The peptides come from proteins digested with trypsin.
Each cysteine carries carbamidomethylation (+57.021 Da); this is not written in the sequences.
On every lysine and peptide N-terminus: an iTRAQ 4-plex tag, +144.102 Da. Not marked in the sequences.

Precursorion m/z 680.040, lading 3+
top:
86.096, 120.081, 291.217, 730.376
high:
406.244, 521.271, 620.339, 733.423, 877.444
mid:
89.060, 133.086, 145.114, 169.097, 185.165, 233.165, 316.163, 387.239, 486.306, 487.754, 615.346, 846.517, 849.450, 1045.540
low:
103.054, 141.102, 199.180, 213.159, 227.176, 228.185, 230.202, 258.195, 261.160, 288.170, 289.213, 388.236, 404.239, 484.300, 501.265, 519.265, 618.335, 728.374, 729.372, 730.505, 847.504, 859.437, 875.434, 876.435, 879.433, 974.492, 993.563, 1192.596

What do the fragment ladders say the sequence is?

The precursor at m/z 680.040, charge 3+, has a neutral mass of 2037.098 Da.

y series, reading in from the C-terminus, initial value water plus a proton (19.018):
y1 291.217: +272.199 = K(+144.10)
y2 406.244: +115.027 = D
y3 521.271: +115.027 = D
y4 620.339: +99.068 = V
y5 733.423: +113.084 = L/I
y6 846.517: +113.094 = L/I
Step from the last y ion to MH+: 1191.59 = a gap (residues unknown)

b series from the N-terminal end, starting value H+ (1.007):
b1 258.195: +257.188 = L/I with the terminal +144.10
b2 387.239: +129.044 = E
b3 486.306: +99.067 = V
b4 615.346: +129.040 = E
b5 730.376: +115.030 = D
b6 877.444: +147.068 = F
b7 974.492: +97.048 = P
b8 1045.540: +71.048 = A
b9 1192.596: +147.056 = F

The spectrum matches IEVEDFPAFILVDDK, whose calculated mass is 2037.091 Da. These steps cannot tell L from I.

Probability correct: 0.99
Annotated peaks:
| m/z | ion |
|---|---|
| 86.096 | imm(L/I) |
| 120.081 | imm(F) |
| 141.102 | int. PA-CO |
| 169.097 | int. PA |
| 185.165 | int. LV-CO |
| 199.180 | int. IL-CO |
| 213.159 | int. LV |
| 227.176 | int. IL |
| 230.202 | a1 |
| 233.165 | int. FI-CO |
| 258.195 | b1 |
| 261.160 | int. FI |
| 291.217 | y1 |
| 387.239 | b2 |
| 388.236 | y2-H2O |
| 406.244 | y2 |
| 486.306 | b3 |
| 521.271 | y3 |
| 615.346 | b4 |
| 620.339 | y4 |
| 730.376 | b5 |
| 733.423 | y5 |
| 846.517 | y6 |
| 849.450 | a6 |
| 859.437 | b6-H2O |
| 877.444 | b6 |
| 974.492 | b7 |
| 993.563 | y7 |
| 1045.540 | b8 |
| 1192.596 | b9 |